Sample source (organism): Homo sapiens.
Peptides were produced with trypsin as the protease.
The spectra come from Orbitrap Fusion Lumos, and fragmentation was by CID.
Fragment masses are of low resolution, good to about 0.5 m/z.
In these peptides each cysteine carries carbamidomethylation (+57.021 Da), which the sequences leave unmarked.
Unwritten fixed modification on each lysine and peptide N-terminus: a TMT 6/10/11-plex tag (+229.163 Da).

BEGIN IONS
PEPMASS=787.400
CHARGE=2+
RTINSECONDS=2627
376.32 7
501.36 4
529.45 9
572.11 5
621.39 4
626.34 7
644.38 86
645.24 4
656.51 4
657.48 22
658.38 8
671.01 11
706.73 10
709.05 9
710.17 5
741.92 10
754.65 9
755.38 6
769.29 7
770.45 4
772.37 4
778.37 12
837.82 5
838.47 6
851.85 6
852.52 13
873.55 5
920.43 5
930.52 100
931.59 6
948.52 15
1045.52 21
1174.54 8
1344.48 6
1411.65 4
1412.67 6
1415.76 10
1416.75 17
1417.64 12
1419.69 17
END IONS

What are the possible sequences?
GLEDGSCSYK (prob. 99%)

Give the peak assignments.
y1+ 376.32, y5+ 873.55, y6+ 930.52, y7+ 1045.52, y8+ 1174.54, b3+ 529.45, b4+ 644.38, b7+ 948.52, a3+ 501.36, a7+ 920.43, p-H2O++ 778.37, b4+ M+1 645.24, y6+ M+1 931.59